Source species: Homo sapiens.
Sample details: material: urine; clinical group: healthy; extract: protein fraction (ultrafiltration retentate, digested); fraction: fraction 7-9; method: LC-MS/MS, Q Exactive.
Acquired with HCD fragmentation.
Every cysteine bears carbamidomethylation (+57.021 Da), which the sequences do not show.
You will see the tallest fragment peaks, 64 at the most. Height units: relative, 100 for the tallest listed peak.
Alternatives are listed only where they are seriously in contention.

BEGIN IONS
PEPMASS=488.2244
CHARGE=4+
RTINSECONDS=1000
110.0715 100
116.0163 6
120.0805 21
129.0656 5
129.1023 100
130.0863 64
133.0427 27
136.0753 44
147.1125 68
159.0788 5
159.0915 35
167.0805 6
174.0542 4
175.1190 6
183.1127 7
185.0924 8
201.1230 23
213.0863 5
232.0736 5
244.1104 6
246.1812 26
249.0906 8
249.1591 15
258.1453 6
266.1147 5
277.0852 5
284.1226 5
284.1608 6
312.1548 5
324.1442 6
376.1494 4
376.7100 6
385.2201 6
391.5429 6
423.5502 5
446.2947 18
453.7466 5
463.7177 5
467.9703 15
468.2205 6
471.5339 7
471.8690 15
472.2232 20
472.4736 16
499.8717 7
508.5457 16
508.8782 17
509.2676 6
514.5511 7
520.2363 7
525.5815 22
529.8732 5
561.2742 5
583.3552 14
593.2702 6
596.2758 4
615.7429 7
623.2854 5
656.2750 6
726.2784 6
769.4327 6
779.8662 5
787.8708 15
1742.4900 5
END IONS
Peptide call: M[Oxidation]EVCENHQHWHTVVK
Confidence: almost certain
Modifications: oxidation on M1
Elemental formula: C83H124N26O25S2
Calculated mass: 1948.8672 Da
Precursor error: +0.6 ppm
Matched intensity: 66%
Bond coverage: 8 of 14
Source protein: Amyloid beta precursor like protein 2 (APLP2, Q06481)
Precursor neutral mass: 1948.868 Da
Residues whose order the peaks leave open: M1-E2, C4-Q8, T12-V13
Fragment assignments: y1-H2O at 129.1023; imm(H) at 110.0715; y1 at 147.1125; y1-NH3 at 130.0863; imm(W) at 159.0915; imm(C(cam)) at 133.0427; y2 at 246.1812; int TV at 201.1230; y12+++ at 525.5815; precursor-CH4SO++++ at 472.2232; y4 at 446.2947; precursor-CH4SO++++ isotope at 472.4736; y12++ at 787.8708; y5 at 583.3552; a2 at 249.0906; int TV-H2O at 183.1127; y6-NH3++ at 376.7100; y6 at 769.4327; int HW at 324.1442; y8-NH3++ at 509.2676; y6++ at 385.2201; y7++ at 453.7466; b2 at 277.0852; b2-CH4SO at 213.0863; b3-CH4SO at 312.1548; b3 at 376.1494